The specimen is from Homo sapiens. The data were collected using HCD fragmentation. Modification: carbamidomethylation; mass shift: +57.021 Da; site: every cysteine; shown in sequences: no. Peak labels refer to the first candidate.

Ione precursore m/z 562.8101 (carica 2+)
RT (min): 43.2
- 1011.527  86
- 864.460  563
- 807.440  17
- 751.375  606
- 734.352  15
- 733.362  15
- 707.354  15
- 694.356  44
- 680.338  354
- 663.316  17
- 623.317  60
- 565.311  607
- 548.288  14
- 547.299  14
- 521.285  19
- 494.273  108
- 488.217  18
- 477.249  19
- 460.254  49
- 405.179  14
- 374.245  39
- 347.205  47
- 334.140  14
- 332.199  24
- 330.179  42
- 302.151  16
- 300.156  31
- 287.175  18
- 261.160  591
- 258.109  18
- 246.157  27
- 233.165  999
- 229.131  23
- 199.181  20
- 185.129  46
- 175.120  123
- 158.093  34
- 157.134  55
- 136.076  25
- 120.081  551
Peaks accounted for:
120.081: immonium F
157.134: int(IA-CO)
158.093: y1-NH3
175.120: y1
185.129: int(IA)
229.131: y2-NH3
233.165: a2
246.157: y2
258.109: int(ADA)
261.160: b2
300.156: int(IAD)
330.179: y3-NH3
332.199: int(FIA)
334.140: int(DAF)
347.205: y3
374.245: b3
405.179: int(ADAF)
477.249: y4-NH3
494.273: y4
547.299: y5-H2O
548.288: y5-NH3
565.311: y5
663.316: y6-NH3
680.338: y6
733.362: y7-H2O
734.352: y7-NH3
751.375: y7
864.460: y8
1011.527: y9
Rank 1: IFIADAFTAR
Confidence in the match: 0.99
Matched intensity: 94%; Bonds covered: 9 of 9; From protein: Phenazine biosynthesis-like domain-containing protein (PBLD, P30039); Protein positions: 5-14; Protein's organism: Homo sapiens; Neutral mass: 1123.606 Da; Order not fixed by the main ion series: none